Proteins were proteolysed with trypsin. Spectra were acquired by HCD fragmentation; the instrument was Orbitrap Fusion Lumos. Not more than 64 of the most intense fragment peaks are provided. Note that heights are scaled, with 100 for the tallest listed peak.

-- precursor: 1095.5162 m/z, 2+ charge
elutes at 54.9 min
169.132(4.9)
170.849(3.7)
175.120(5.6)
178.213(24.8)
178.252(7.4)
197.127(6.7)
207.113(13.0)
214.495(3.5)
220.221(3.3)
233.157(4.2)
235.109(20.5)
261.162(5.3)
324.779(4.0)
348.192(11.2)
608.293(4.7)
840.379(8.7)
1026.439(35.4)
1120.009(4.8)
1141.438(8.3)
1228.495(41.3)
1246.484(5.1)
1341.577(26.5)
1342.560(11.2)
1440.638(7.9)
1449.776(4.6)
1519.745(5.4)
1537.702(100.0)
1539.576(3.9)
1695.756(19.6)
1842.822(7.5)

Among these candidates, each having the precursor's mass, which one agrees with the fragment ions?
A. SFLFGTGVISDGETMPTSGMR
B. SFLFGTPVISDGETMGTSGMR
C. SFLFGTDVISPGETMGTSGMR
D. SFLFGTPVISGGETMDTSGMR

B, namely SFLFGTPVISDGETMGTSGMR.

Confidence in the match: 0.99
Matched peaks: y1 175.120 | y6 608.293 | y8 840.379 | y10 1026.439 | y12 1228.495 | y13 1341.577 | y14 1440.638 | y15 1537.702 | y17 1695.756 | y18 1842.822 | b2 235.109 | b3 348.192 | a2 207.113 | int. PV-CO 169.132 | int. PV 197.127 | int. FL 261.162